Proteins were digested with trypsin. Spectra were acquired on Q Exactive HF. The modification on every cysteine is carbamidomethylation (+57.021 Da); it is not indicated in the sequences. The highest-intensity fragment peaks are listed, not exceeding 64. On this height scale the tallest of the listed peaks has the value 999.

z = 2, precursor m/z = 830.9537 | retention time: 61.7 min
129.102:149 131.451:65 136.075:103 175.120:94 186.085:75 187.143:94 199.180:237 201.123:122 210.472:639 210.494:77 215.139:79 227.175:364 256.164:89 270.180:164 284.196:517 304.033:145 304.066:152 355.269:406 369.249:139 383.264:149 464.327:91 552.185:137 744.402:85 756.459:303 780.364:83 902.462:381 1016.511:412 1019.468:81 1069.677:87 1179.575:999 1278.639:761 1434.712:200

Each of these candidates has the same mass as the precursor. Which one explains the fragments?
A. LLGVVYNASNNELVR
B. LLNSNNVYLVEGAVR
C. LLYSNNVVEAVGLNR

A, that is, LLGVVYNASNNELVR. Matched fragment ions of the b and y series: 10 for A, 3 for B and 3 for C.

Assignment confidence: 99%
Interpreted peaks:
Imm-Y: 136.075
y1: 175.120
NA internal: 186.085
a2: 199.180
b2: 227.175
GVV internal: 256.164
LGV internal: 270.180
b3: 284.196
a4: 355.269
LGVV internal: 369.249
b4: 383.264
b5-18: 464.327
y6: 744.402
y8: 902.462
y9: 1016.511
y10: 1179.575
y11: 1278.639
y13: 1434.712